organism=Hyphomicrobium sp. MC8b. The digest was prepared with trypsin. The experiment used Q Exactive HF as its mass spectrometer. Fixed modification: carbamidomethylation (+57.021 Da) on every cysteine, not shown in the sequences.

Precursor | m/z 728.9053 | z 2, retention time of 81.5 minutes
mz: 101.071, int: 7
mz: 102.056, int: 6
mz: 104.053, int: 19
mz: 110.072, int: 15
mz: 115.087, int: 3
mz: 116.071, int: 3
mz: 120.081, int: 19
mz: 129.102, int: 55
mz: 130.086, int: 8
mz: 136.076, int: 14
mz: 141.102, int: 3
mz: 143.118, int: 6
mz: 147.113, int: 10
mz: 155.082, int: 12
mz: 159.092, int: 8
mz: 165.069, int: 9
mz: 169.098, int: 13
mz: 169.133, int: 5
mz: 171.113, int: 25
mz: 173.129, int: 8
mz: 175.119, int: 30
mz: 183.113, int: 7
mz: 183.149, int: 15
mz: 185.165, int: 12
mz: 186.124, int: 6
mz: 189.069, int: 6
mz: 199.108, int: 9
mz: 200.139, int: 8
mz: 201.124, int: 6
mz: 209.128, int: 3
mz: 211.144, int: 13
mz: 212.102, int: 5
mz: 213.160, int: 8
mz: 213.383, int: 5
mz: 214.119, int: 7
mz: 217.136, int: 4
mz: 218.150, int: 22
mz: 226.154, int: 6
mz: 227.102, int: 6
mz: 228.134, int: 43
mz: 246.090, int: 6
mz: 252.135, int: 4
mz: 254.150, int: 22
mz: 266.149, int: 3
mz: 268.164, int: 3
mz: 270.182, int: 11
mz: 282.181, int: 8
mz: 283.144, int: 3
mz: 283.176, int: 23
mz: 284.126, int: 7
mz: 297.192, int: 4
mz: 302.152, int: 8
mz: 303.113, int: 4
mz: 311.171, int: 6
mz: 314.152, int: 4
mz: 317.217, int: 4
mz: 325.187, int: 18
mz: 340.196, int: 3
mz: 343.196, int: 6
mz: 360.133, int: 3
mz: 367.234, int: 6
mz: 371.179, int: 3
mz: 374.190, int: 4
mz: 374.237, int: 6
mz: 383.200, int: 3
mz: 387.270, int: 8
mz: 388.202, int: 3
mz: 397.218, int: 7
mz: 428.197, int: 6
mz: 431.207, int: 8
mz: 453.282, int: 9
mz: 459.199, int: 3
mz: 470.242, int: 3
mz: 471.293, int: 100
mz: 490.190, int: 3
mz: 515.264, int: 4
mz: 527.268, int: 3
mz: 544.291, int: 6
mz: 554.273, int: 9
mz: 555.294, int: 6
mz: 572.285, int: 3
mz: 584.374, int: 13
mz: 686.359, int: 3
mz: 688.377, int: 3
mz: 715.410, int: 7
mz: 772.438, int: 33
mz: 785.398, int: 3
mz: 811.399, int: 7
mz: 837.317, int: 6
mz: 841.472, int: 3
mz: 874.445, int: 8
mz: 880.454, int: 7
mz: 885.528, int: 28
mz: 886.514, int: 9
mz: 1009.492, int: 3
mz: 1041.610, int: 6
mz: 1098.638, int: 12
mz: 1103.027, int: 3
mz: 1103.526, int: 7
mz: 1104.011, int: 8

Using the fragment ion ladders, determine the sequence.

The uncharged mass of the precursor at m/z 728.9053 (2+) is 1455.796 Da.

y series, reading in from the C-terminus, initial value water plus a proton (19.018):
y1 147.113: +128.095 = K
y2 218.150: +71.037 = A
y3 317.217: +99.067 = V
y4 374.237: +57.020 = G
y5 471.293: +97.056 = P
y6 584.374: +113.081 = L/I
y7 715.410: +131.036 = M
y8 772.438: +57.028 = G
y9 885.528: +113.090 = L/I
y 1041.610: +156.082 = a gap (could be R, or G + V, in either order)
y 1098.638: +57.028 = G
MH+ exceeds the last y ion by 358.17, corresponding to an unassigned stretch

From the N-terminus, the b series, with one proton (1.007) as its origin:
b2 171.113: +170.106 = a gap (could be A + V, or G + L/I, in either order)
b3 228.134: +57.021 = G
b 572.285: +344.151 = an unassigned stretch

b 228.134 plus y 1098.638 differs from the neutral mass plus two protons by 131.04 = M

From these steps alone: (170.106 Da)GMG(156.082 Da)LGMLPGVAK. L stands for leucine or isoleucine, which have the same mass.

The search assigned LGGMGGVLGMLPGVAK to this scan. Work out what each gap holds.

LG accounts for the 170.106 gap (calc. 170.106).
GV accounts for the 156.082 gap (calc. 156.090).
Calculated mass 1455.794 Da; observed 1455.796 Da.

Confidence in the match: 0.99
Ion assignments:
147.11  y1
218.15  y2
317.22  y3
374.24  y4
471.29  y5
584.37  y6
715.41  y7
772.44  y8
885.53  y9
1041.61  y11
1098.64  y12
171.11  b2
228.13  b3
572.29  b7
129.10  y1-H2O
130.09  y1-NH3
201.12  y2-NH3
554.27  b7-H2O
143.12  a2
200.14  a3
544.29  a7
214.12  internal GGV
246.09  internal GGM
254.15  internal PGV
268.16  internal LPG
270.18  internal GVL
302.15  internal LGM
303.11  internal GGMG
325.19  internal PGVA
367.23  internal LPGV
104.05  imm(M)